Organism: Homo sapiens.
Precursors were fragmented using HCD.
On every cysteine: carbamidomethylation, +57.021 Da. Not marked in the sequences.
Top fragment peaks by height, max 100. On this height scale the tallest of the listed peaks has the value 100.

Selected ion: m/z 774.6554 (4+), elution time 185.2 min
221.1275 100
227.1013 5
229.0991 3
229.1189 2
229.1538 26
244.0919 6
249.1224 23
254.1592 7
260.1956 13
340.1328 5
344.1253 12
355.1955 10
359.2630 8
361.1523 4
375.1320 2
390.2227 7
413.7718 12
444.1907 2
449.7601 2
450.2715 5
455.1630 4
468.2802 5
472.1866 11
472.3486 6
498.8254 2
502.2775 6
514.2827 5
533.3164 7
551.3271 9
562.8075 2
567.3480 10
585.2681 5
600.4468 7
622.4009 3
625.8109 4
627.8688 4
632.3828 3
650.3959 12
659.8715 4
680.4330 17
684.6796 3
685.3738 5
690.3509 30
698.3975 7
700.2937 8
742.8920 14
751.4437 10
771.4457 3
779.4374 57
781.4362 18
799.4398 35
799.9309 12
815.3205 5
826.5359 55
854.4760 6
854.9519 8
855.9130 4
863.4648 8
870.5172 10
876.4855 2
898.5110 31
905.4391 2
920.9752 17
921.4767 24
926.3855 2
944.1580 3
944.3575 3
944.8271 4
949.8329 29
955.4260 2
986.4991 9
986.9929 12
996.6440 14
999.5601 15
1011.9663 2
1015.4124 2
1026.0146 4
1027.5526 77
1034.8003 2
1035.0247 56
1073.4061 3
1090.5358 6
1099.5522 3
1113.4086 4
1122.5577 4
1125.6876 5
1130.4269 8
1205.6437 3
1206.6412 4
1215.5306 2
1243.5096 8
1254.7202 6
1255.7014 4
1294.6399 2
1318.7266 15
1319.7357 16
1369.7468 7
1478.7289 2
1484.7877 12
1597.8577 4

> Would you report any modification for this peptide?
No.

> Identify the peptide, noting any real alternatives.
1. TFPRPVTVEPMDQLDDEEGLPEKLVIK (99%)

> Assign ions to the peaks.
221.1275 a2, 1027.5526 b9, 1035.0247 y18 2+, 826.5359 y7, 799.4398 b7, 898.5110 b8, 690.3509 y18 3+, 949.8329 y25 3+, 921.4767 y16 2+ 13C, 249.1224 b2, 781.4362 b7-H2O, 920.9752 y16 2+, 680.4330 internal-PEKLVI, 999.5601 a9, 742.8920 y13 2+, 996.6440 y9, 260.1956 y2, 986.9929 y17 2+ 13C, 344.1253 internal-PMD, 650.3959 internal-PRPVTV, 413.7718 y7 2+, 1484.7877 y13, 472.1866 internal-PMDQ, 870.5172 a8, 567.3480 internal-PEKLV, 355.1955 internal-PEK, 986.4991 y17 2+, 551.3271 internal-PRPVT, 854.9519 y15-NH3 2+, 359.2630 y3, 863.4648 y15 2+, 700.2937 internal-PMDQLD, 254.1592 internal-PR, 1369.7468 y12, 600.4468 y5, 698.3975 b6, 1254.7202 y11, 1090.5358 y19-H2O 2+, 502.2775 b4, 472.3486 y4, 244.0919 internal-DQ, 514.2827 b9 2+, 468.2802 internal-LPEK, 585.2681 internal-PMDQL, 685.3738 y12 2+, 1125.6876 y10, 227.1013 internal-EP, 627.8688 y11 2+, 1026.0146 y18-H2O 2+, 1597.8577 y14, 229.0991 internal-PM, 771.4457 a7, 1099.5522 y19 2+, 229.1189 internal-VE, 449.7601 b8 2+, 562.8075 b10 2+, 375.1320 internal-MDQ, 498.8254 y9 2+

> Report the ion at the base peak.
Peak at m/z 221.1275, assigned a2: the first 2 residues (TF), charge 1+, minus CO.